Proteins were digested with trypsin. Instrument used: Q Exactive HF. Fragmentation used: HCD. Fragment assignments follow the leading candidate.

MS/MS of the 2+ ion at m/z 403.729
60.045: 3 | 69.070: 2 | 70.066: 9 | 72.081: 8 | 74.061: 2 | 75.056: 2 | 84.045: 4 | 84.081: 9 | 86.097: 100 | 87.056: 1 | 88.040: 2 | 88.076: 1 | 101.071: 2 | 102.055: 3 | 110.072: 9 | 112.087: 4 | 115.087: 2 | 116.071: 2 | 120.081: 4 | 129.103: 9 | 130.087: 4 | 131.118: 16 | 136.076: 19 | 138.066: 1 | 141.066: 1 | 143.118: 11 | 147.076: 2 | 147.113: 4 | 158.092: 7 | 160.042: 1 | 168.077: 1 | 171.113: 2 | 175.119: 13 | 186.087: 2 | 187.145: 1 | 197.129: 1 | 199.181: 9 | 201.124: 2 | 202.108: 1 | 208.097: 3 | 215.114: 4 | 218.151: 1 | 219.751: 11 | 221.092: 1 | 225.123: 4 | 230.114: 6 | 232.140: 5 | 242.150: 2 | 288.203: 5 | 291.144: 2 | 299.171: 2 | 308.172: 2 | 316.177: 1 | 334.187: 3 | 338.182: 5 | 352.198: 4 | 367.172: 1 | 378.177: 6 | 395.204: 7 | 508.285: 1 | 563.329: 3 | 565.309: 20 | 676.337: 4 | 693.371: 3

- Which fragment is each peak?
  y1 +R: 175.119
y2 +G: 232.140
y3 +Y: 395.204
y4 +I: 508.285
y5 +G: 565.309
y6 +Q: 693.371
b2 +LQ: 242.150
b3 +G: 299.171
y1-NH3: 158.092
y2-NH3: 215.114
y3-NH3: 378.177
y6-NH3: 676.337
b2-NH3: 225.123
internal GI-CO: 143.118
internal GI: 171.113
internal QG: 186.087
internal YG: 221.092
immonium Q-NH3: 84.045
immonium L/I: 86.097
immonium Q: 101.071
immonium R-NH3: 112.087
immonium Y: 136.076

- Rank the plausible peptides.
  LQGIYGR
Reliability: 0.99